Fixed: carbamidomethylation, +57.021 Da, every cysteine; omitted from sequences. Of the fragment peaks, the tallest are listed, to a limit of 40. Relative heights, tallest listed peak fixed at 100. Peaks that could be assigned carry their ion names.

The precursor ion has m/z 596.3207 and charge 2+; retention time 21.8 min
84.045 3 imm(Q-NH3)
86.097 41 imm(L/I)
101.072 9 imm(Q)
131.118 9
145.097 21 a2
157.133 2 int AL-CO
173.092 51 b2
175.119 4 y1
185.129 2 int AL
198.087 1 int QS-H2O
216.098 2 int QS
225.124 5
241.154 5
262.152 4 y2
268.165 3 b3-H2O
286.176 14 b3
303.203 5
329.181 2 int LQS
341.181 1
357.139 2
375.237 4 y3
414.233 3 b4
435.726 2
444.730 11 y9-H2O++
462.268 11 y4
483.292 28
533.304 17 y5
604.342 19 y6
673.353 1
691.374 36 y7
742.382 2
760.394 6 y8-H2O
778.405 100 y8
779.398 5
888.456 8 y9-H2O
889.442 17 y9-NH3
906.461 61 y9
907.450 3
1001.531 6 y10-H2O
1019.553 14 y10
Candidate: TALQSSAASLSR (99%)
Mods: none | Molecular formula: C48H86N16O19 | Calculated mass: 1190.6255 Da | Precursor mass error: +1.1 ppm | Intensity explained: 87% | Backbone bonds with an ion: 10 of 11 | Source protein: Conserved oligomeric Golgi complex subunit 5 (SMACR_07579, A0A8S9A316)

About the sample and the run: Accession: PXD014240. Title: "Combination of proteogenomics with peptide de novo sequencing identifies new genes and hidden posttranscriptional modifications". Sample origin: Sordaria macrospora. The sample: strain: R19027 (wild type); genotype: wild type; genome: PRJNA391581; material: mycelium; time: 7 days; medium: BMM liquid medium; method: trypsin digestion, pH 8. Cleavage enzyme: trypsin.